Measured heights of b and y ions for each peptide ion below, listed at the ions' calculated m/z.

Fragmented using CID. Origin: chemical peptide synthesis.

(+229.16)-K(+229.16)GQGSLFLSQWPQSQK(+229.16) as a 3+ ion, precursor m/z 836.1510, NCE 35
pic 376.276 intensité 7 = y1,
pic 408.742 intensité 15 = y5++,
pic 458.784 intensité 3 = b5++,
pic 501.782 intensité 10 = y6++,
pic 504.334 intensité 5 = y2,
pic 515.326 intensité 10 = b6++,
pic 587.428 intensité 2 = b1,
pic 588.861 intensité 29 = b7++,
pic 591.366 intensité 12 = y3,
pic 609.327 intensité 2 = y8++,
pic 644.450 intensité 3 = b2,
pic 645.403 intensité 39 = b8++,
pic 665.869 intensité 1 = y9++,
pic 688.919 intensité 27 = b9++,
pic 719.425 intensité 5 = y4,
pic 739.404 intensité 13 = y10++,
pic 752.948 intensité 62 = b10++,
pic 772.508 intensité 4 = b3,
pic 795.946 intensité 2 = y11++,
pic 816.478 intensité 100 = y5,
pic 845.988 intensité 43 = b11++,
pic 894.514 intensité 3 = b12++,
pic 916.562 intensité 1 = b5,
pic 958.543 intensité 9 = b13++,
pic 1002.059 intensité 3 = b14++,
pic 1002.557 intensité 22 = y6,
pic 1029.646 intensité 3 = b6,
pic 1066.089 intensité 8 = b15++,
pic 1130.616 intensité 4 = y7,
pic 1176.714 intensité 9 = b7,
pic 1217.648 intensité 10 = y8,
pic 1289.798 intensité 7 = b8,
pic 1330.732 intensité 3 = y9,
pic 1376.830 intensité 3 = b9,
pic 1477.800 intensité 1 = y10,
pic 1504.889 intensité 6 = b10,
pic 1690.968 intensité 6 = b11

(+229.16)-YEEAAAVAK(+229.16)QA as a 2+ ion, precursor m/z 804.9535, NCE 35
pic 393.234 intensité 13 = b1,
pic 522.276 intensité 32 = b2,
pic 575.371 intensité 21 = y3,
pic 608.840 intensité 1 = y10++,
pic 646.409 intensité 52 = y4,
pic 651.319 intensité 47 = b3,
pic 696.400 intensité 97 = b9++,
pic 722.356 intensité 40 = b4,
pic 745.477 intensité 29 = y5,
pic 760.430 intensité 100 = b10++,
pic 793.393 intensité 25 = b5,
pic 816.514 intensité 23 = y6,
pic 864.430 intensité 50 = b6,
pic 887.551 intensité 33 = y7,
pic 958.588 intensité 38 = y8,
pic 963.498 intensité 38 = b7,
pic 1034.536 intensité 24 = b8,
pic 1087.631 intensité 32 = y9,
pic 1216.673 intensité 18 = y10

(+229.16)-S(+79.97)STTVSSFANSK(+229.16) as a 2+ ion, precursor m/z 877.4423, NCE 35
pic 376.276 intensité 12 = y1,
pic 397.169 intensité 19 = b1,
pic 463.308 intensité 18 = y2,
pic 484.201 intensité 2 = b2,
pic 577.351 intensité 19 = y3,
pic 585.248 intensité 1 = b3,
pic 648.388 intensité 31 = y4,
pic 686.296 intensité 1 = b4,
pic 785.364 intensité 8 = b5,
pic 795.456 intensité 28 = y5,
pic 882.488 intensité 13 = y6,
pic 969.520 intensité 100 = y7,
pic 1068.589 intensité 35 = y8,
pic 1106.497 intensité 2 = b8,
pic 1169.636 intensité 24 = y9,
pic 1177.534 intensité 10 = b9,
pic 1270.684 intensité 12 = y10,
pic 1291.577 intensité 7 = b10,
pic 1357.716 intensité 35 = y11,
pic 1378.609 intensité 3 = b11

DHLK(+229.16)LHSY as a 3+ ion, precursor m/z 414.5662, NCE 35
pic 182.081 intensité 23 = y1,
pic 183.592 intensité 2 = b3++,
pic 253.093 intensité 27 = b2,
pic 269.113 intensité 29 = y2,
pic 362.221 intensité 14 = b4++,
pic 366.177 intensité 10 = b3,
pic 406.172 intensité 5 = y3,
pic 418.763 intensité 4 = b5++,
pic 438.761 intensité 19 = y5++,
pic 487.293 intensité 42 = b6++,
pic 495.303 intensité 56 = y6++,
pic 519.256 intensité 7 = y4,
pic 530.809 intensité 100 = b7++,
pic 723.435 intensité 1 = b4,
pic 836.519 intensité 3 = b5

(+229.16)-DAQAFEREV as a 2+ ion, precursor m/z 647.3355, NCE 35
pic 345.197 intensité 67 = b1,
pic 403.230 intensité 48 = y3,
pic 416.234 intensité 24 = b2,
pic 524.275 intensité 100 = b7++,
pic 532.273 intensité 10 = y4,
pic 544.293 intensité 43 = b3,
pic 588.796 intensité 43 = b8++,
pic 615.330 intensité 71 = b4,
pic 679.341 intensité 14 = y5,
pic 750.378 intensité 24 = y6,
pic 762.398 intensité 57 = b5,
pic 878.437 intensité 14 = y7,
pic 891.441 intensité 76 = b6,
pic 949.474 intensité 90 = y8

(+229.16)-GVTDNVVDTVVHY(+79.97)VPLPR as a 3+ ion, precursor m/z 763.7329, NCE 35
pic 272.172 intensité 42 = y2,
pic 385.256 intensité 2 = y3,
pic 386.260 intensité 4 = b2,
pic 481.236 intensité 36 = y7++,
pic 482.309 intensité 30 = y4,
pic 487.308 intensité 3 = b3,
pic 530.771 intensité 15 = y8++,
pic 580.305 intensité 5 = y9++,
pic 581.377 intensité 19 = y5,
pic 602.335 intensité 15 = b4,
pic 630.829 intensité 31 = y10++,
pic 688.342 intensité 15 = y11++,
pic 716.378 intensité 20 = b5,
pic 733.396 intensité 30 = b12++,
pic 737.876 intensité 10 = y12++,
pic 787.411 intensité 3 = y13++,
pic 815.446 intensité 42 = b6,
pic 824.407 intensité 47 = y6,
pic 844.432 intensité 10 = y14++,
pic 854.911 intensité 54 = b13++,
pic 901.945 intensité 2 = y15++,
pic 904.445 intensité 100 = b14++,
pic 914.514 intensité 22 = b7,
pic 952.971 intensité 18 = b15++,
pic 961.466 intensité 57 = y7,
pic 1002.004 intensité 1 = y17++,
pic 1009.513 intensité 96 = b16++,
pic 1029.541 intensité 30 = b8,
pic 1058.040 intensité 3 = b17++,
pic 1060.534 intensité 38 = y8,
pic 1130.589 intensité 8 = b9,
pic 1159.602 intensité 4 = y9,
pic 1229.657 intensité 10 = b10,
pic 1260.650 intensité 2 = y10,
pic 1328.726 intensité 22 = b11,
pic 1375.677 intensité 3 = y11

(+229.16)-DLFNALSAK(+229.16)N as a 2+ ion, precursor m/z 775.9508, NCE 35
pic 345.197 intensité 27 = b1,
pic 458.281 intensité 18 = b2,
pic 490.319 intensité 9 = y2,
pic 547.314 intensité 2 = y8++,
pic 561.356 intensité 13 = y3,
pic 605.350 intensité 22 = b3,
pic 648.388 intensité 30 = y4,
pic 709.924 intensité 100 = b9++,
pic 719.393 intensité 45 = b4,
pic 761.472 intensité 24 = y5,
pic 790.430 intensité 27 = b5,
pic 832.509 intensité 16 = y6,
pic 903.514 intensité 26 = b6,
pic 946.552 intensité 22 = y7,
pic 990.546 intensité 14 = b7,
pic 1061.583 intensité 6 = b8,
pic 1093.620 intensité 18 = y8,
pic 1206.704 intensité 13 = y9

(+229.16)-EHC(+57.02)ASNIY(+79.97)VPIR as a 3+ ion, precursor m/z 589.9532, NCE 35
pic 175.119 intensité 6 = y1,
pic 242.666 intensité 1 = y4++,
pic 248.639 intensité 18 = b2++,
pic 288.203 intensité 2 = y2,
pic 328.655 intensité 20 = b3++,
pic 359.213 intensité 9 = b1,
pic 364.173 intensité 33 = b4++,
pic 385.256 intensité 22 = y3,
pic 407.689 intensité 26 = b5++,
pic 420.723 intensité 16 = y6++,
pic 464.711 intensité 74 = b6++,
pic 477.744 intensité 8 = y7++,
pic 484.324 intensité 24 = y4,
pic 496.272 intensité 30 = b2,
pic 521.253 intensité 79 = b7++,
pic 556.779 intensité 18 = y9++,
pic 636.794 intensité 5 = y10++,
pic 642.768 intensité 29 = b8++,
pic 656.302 intensité 7 = b3,
pic 692.302 intensité 14 = b9++,
pic 705.323 intensité 6 = y11++,
pic 727.339 intensité 100 = b4,
pic 740.828 intensité 4 = b10++,
pic 797.370 intensité 6 = b11++,
pic 814.372 intensité 5 = b5,
pic 840.438 intensité 24 = y6,
pic 928.414 intensité 7 = b6,
pic 954.481 intensité 14 = y7,
pic 1041.513 intensité 15 = y8,
pic 1112.550 intensité 3 = y9